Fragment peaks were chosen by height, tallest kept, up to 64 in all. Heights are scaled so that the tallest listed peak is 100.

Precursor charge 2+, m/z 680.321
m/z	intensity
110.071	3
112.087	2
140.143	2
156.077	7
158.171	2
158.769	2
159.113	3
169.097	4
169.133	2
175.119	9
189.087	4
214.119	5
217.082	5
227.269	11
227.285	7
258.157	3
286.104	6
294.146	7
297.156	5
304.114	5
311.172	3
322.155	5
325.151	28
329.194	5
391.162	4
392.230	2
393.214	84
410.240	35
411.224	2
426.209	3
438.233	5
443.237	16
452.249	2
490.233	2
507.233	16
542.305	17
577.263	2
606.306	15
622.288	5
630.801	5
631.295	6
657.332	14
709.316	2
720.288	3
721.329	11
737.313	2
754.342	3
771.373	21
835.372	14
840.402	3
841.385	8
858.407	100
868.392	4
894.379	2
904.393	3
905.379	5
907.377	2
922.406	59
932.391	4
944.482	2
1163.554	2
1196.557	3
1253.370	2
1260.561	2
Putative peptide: VD[-18.0106]QLSNDVNAM[+15.9949]R, 0.90
Modifications: dehydration on D2 and oxidation on M11
Calculated mass: 1358.6249 Da
Explained intensity: 65%
Bond coverage: 10 of 11
Residues the ladder does not order: N9-A10
Peak annotations: 112.087 imm. R-NH3; 169.097 a2; 175.119 y1; 258.157 y2-CH4SO; 297.156 a3; 322.155 y2; 325.151 b3; 329.194 y3-CH4SO; 410.240 a4; 438.233 b4; 443.237 y4-CH4SO; 507.233 y4; 542.305 y5-CH4SO; 606.306 y5; 622.288 b6-NH3; 657.332 y6-CH4SO; 721.329 y6; 737.313 b7-NH3; 754.342 b7; 771.373 y7-CH4SO; 835.372 y7; 858.407 y8-CH4SO; 904.393 y8-H2O; 905.379 y8-NH3; 922.406 y8; 1163.554 y10; 1260.561 y11

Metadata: Digestion enzyme: trypsin. MS/MS fragmentation: HCD.